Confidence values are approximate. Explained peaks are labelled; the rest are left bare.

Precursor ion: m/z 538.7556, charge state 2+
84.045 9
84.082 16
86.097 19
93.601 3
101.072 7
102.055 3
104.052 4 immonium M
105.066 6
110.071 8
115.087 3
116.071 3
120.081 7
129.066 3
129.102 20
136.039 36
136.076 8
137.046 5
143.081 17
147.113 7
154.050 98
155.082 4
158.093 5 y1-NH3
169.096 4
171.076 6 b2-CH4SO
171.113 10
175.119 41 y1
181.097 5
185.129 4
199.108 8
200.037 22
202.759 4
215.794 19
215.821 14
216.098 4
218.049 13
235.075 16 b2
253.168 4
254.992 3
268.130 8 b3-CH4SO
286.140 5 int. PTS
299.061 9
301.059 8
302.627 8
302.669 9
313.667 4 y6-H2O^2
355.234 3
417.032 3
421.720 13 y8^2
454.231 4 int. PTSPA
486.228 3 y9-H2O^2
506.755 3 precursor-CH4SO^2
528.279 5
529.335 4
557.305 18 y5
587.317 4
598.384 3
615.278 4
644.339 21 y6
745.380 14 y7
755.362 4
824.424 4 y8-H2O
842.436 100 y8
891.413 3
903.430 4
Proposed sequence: SM(ox)PTSPAVDR (99%)
Chemical formula: C43H73N13O17S | Precursor mass error: -0.2 ppm | Matched intensity: 37% | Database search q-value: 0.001 | Protein: phosphoglucomutase (alpha-D-glucose-1,6-bisphosphate-dependent) (EmuJ_000943900, A0A068YB15) | Position in protein: 343-352 | Protein's organism: Echinococcus multilocularis | Residues whose order the peaks leave open: S1-M2, P6-D9

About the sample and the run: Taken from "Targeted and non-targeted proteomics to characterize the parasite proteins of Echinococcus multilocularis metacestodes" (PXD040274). The origin of the sample is Echinococcus multilocularis. The sample was digested using trypsin. The experiment used HCD for fragmentation.